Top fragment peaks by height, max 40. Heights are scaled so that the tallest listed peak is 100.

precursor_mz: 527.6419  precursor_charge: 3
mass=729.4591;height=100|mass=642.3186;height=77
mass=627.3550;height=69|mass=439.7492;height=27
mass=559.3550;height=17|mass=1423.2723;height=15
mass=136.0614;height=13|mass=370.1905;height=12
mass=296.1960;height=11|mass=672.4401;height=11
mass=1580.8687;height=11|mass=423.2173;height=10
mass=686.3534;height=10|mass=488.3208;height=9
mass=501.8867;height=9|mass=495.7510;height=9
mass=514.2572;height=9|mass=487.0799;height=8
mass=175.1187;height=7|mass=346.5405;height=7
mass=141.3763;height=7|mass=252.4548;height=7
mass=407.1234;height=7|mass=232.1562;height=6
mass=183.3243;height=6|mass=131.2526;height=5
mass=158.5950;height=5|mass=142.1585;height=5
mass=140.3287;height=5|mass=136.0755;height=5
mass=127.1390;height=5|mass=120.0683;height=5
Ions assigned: y1 175.1187; b6++ 370.1905; y4 488.3208; b4 514.2572; y5 559.3550; b5 642.3186; y6 672.4401; y7 729.4591
Assignment: IREDQPLGIAVTLR
Reliability: 0.99
PTMs: none; Molecular formula: C69H121N21O21; Calculated mass: 1579.9046 Da; Matched intensity: 47%; Cleavages seen: 8 of 13; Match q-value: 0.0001; Protein match: Large ribosomal subunit protein uL5c (RPL5, O04603); Protein positions: 134-147; Organism: Arabidopsis thaliana

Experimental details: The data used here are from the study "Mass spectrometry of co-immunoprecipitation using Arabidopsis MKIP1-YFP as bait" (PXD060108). Organism of origin: Arabidopsis thaliana. Co-immunoprecipitation with anti-YFP beads coupled to shotgun proteomics was used to identify proteins bound to the plastid protein MKIP1 in Arabidopsis lines expressing MKIP1-YFP, with untransformed wild-type (Col-0) plants as controls. Three independent experiments with multiple replicate plants were analysed separately. The sample: strain: Col-0; extract: anti-YFP co-immunoprecipitate. Cleavage enzyme: trypsin. Instrument | Q Exactive. Note that fragments of known charge are reported as if singly charged.